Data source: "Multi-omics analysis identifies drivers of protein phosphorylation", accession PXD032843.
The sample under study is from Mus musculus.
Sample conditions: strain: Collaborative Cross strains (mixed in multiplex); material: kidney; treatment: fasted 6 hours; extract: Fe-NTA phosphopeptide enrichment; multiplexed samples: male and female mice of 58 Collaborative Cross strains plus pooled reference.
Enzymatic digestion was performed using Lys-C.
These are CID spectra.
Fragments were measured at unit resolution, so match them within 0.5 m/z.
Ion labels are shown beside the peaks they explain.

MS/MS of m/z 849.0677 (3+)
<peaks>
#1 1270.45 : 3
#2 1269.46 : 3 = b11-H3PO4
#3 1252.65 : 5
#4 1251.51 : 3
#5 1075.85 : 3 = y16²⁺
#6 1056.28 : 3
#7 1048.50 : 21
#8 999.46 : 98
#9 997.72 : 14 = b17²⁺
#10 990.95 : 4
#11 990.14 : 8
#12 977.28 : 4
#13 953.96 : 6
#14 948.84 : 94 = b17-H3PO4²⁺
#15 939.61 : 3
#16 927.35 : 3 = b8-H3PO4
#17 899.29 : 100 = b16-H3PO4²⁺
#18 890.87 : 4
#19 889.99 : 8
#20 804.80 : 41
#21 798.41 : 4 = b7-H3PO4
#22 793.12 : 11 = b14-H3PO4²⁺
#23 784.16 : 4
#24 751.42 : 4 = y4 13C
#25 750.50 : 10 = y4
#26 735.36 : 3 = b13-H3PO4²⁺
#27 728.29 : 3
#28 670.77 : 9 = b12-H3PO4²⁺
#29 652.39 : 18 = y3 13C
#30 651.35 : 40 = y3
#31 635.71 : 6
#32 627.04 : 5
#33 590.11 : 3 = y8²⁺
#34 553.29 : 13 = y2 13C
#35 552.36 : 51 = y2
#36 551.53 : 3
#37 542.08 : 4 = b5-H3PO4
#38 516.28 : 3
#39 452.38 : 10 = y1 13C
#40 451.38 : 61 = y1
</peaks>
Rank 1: (+42.01)-S(+79.97)GEDEQQEQTIAEDLVVTK(+304.21)
How sure: highly likely, 95%
Molecular formula: C97[13C]7H171N24[15N]2O45P
Error: +0.3 ppm
Protein's organism: Mus musculus
Residues whose order the peaks leave open: S1-E3, D4-I11, A12-L15